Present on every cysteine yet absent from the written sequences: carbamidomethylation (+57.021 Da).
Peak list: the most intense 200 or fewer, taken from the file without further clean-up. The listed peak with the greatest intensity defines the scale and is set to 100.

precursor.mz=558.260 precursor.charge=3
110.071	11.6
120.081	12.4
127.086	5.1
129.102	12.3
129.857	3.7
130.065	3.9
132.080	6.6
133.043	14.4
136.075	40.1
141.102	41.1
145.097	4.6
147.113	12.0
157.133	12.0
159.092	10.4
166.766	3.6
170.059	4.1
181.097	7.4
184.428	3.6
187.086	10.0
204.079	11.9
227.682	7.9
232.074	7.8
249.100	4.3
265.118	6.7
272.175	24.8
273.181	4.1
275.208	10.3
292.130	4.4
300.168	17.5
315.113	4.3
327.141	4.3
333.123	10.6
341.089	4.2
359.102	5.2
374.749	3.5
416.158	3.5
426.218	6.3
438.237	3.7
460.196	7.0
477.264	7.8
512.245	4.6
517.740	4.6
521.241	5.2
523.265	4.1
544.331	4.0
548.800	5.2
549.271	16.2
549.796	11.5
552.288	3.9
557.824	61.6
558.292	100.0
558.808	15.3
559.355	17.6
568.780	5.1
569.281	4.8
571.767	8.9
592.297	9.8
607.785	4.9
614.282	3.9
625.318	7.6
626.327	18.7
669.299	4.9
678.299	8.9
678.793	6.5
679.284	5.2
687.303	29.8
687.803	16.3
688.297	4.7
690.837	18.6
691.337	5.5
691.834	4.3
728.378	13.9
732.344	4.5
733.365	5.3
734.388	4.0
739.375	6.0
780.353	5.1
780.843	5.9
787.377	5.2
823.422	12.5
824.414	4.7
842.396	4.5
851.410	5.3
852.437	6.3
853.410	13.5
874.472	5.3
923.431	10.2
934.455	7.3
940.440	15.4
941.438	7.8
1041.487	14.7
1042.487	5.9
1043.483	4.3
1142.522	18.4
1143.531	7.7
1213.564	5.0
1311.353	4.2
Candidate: LWCATTSNFDSDKK (secure, 99%)
Molecular formula: C72H109N19O25S; Theoretical neutral mass: 1671.7563 Da; Share of listed intensity explained: 34%; Protein match: Matrix metalloproteinase-9 (MMP9, P14780); Location: 371-384; Taxon: Homo sapiens; Order not fixed by the main ion series: S11-D12
What each peak is:
y12²⁺	687.303
a2	272.175
y10	1142.522
b2	300.168
y12²⁺ iso1	687.803
y8	940.440
y9	1041.487
imm(C(cam))	133.043
y7	853.410
imm(F)	120.081
y1-H2O	129.102
y1	147.113
int. CAT	333.123
imm(W)	159.092
y2	275.208
y5	592.297
y10²⁺	571.767
y12-H2O²⁺	678.299
y8 iso1	941.438
y4	477.264
y10 iso1	1143.531
b3	460.196
y6	739.375
y9 iso1	1042.487
y9²⁺	521.241
y13²⁺	780.353
y11	1213.564
y9-H2O²⁺	512.245
int. CAT-H2O	315.113
y9 iso2	1043.483
a2 iso1	273.181
b5-H2O	614.282

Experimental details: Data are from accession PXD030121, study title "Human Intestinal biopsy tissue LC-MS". Organism of origin: Homo sapiens. Digested with trypsin. Precursors were fragmented using HCD; instrument: Orbitrap Exploris 480.